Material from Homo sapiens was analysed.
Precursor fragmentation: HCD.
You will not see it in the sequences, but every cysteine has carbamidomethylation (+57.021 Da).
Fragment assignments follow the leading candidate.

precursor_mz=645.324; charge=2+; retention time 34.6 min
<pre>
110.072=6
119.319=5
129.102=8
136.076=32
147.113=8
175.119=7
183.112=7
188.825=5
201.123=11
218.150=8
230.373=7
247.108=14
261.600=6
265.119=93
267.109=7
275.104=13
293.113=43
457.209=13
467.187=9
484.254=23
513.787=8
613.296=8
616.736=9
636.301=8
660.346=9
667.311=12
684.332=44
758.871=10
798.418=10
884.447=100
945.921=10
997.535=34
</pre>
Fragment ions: 147.113 is y1 +K, 218.150 is y2 +A, 484.254 is y4 +HE, 613.296 is y5 +E, 684.332 is y6 +A, 884.447 is y8 +SL, 997.535 is y9 +I, 293.113 is b2 +EY, 129.102 is y1-18, 201.123 is y2-17, 667.311 is y6-17, 275.104 is b2-18, 265.119 is a2, 267.109 is internal-EH, 467.187 is internal-AEHE, 110.072 is immonium H, 136.076 is immonium Y
Assignment: EYISLAEHEAK
Estimated probability: 99%
Modifications: none; Chemical formula: C57H88N14O20; Monoisotopic mass: 1288.6299 Da; Cleavages seen: 7 of 10; Protein match: Uveal autoantigen with coiled-coil domains and ankyrin repeats (UACA, Q9BZF9); Position in protein: 921-931; Residues the ladder does not order: E1-Y2, S4-L5, H8-E9